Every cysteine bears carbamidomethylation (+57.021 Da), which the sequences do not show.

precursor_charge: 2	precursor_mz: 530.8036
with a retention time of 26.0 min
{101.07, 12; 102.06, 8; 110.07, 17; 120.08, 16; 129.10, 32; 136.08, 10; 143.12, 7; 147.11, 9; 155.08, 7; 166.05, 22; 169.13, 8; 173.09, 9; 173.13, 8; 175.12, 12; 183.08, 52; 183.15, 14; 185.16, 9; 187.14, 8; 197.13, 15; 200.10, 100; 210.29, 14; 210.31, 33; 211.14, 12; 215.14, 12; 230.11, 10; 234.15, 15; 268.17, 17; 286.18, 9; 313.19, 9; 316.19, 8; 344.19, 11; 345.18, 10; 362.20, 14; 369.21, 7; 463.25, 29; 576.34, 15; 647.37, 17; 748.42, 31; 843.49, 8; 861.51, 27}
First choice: AQLTALTQSK
Chance of being right: 0.99
PTMs: none
Chemical formula: C45H81N13O16
Calculated mass: 1059.5924 Da
Error: +0.2 ppm
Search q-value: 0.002
Neutral mass: 1059.593 Da
Order not fixed by the main ion series: A1-Q2
Interpreted peaks: 200.10 = b2 | 183.08 = b2-17 | 129.10 = y1-18 | 748.42 = y7 | 463.25 = y4 | 861.51 = y8 | 647.37 = y6 | 268.17 = int. LTA-18 | 197.13 = int. LT-18 | 234.15 = y2 | 576.34 = y5 | 362.20 = y3 | 215.14 = int. LT | 101.07 = imm. Q | 344.19 = y3-18 | 345.18 = y3-17 | 230.11 = int. TQ | 147.11 = y1 | 173.09 = int. TA | 286.18 = int. LTA | 313.19 = b3 | 187.14 = int. LT-28 | 843.49 = y8-18 | 155.08 = int. TA-18

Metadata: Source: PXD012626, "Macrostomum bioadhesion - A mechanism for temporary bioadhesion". The sample analysed here came from Macrostomum lignano. Sample details: strain: DV1. The digesting enzyme was trypsin. Instrument used: Q Exactive. Fragmentation used: HCD.